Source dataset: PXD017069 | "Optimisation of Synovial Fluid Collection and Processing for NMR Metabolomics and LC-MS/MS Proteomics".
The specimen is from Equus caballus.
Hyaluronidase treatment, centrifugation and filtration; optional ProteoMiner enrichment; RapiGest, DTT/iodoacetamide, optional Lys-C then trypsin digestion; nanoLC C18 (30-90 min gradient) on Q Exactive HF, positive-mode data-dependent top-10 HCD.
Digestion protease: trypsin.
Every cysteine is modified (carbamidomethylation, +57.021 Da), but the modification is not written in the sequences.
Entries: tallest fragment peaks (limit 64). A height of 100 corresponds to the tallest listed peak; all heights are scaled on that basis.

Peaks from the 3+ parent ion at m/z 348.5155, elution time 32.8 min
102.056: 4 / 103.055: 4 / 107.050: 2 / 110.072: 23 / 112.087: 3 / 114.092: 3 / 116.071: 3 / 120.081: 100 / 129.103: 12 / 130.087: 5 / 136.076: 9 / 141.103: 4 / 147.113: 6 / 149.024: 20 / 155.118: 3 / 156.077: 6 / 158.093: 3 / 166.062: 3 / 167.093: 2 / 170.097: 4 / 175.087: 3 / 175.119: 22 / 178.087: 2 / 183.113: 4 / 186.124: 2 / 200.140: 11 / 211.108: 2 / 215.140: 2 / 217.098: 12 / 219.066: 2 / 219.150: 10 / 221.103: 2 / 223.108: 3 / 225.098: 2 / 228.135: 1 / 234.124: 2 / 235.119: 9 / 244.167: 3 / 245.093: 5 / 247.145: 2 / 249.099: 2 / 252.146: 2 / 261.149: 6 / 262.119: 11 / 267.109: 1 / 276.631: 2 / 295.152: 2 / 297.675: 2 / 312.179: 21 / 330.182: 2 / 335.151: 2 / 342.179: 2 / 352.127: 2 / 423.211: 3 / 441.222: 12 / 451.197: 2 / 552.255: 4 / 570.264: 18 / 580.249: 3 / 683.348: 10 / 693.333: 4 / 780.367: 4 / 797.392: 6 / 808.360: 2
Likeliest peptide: VFNLEEHR
Reliability: 99%
Molecular formula: C46H70N14O14 | Calculated mass: 1042.5196 Da | Matched intensity: 63% | Cleavages seen: 6 of 7 | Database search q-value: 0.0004 | Protein's organism: Equus caballus | Measured neutral mass: 1042.525 Da
Fragment assignments:
102.056: 4 = imm E / 103.055: 4 = ? / 107.050: 2 = ? / 110.072: 23 = imm H / 112.087: 3 = imm R-NH3 / 114.092: 3 = ? / 116.071: 3 = ? / 120.081: 100 = imm F / 129.103: 12 = ? / 130.087: 5 = ? / 136.076: 9 = ? / 141.103: 4 = ? / 147.113: 6 = ? / 149.024: 20 = ? / 155.118: 3 = ? / 156.077: 6 = ? / 158.093: 3 = y1-NH3 / 166.062: 3 = ? / 167.093: 2 = ? / 170.097: 4 = ? / 175.087: 3 = ? / 175.119: 22 = y1 / 178.087: 2 = ? / 183.113: 4 = ? / 186.124: 2 = ? / 200.140: 11 = NL-CO internal / 211.108: 2 = ? / 215.140: 2 = ? / 217.098: 12 = ? / 219.066: 2 = ? / 219.150: 10 = a2 / 221.103: 2 = ? / 223.108: 3 = ? / 225.098: 2 = ? / 228.135: 1 = NL internal / 234.124: 2 = FN-CO internal / 235.119: 9 = ? / 244.167: 3 = ? / 245.093: 5 = ? / 247.145: 2 = b2 / 249.099: 2 = EH-H2O internal / 252.146: 2 = ? / 261.149: 6 = ? / 262.119: 11 = FN internal / 267.109: 1 = EH internal / 276.631: 2 = y4-H2O++ / 295.152: 2 = y2-NH3 / 297.675: 2 = ? / 312.179: 21 = y2 / 330.182: 2 = ? / 335.151: 2 = ? / 342.179: 2 = y5++ / 352.127: 2 = ? / 423.211: 3 = y3-H2O / 441.222: 12 = y3 / 451.197: 2 = ? / 552.255: 4 = y4-H2O / 570.264: 18 = y4 / 580.249: 3 = ? / 683.348: 10 = y5 / 693.333: 4 = ? / 780.367: 4 = y6-NH3 / 797.392: 6 = y6 / 808.360: 2 = ?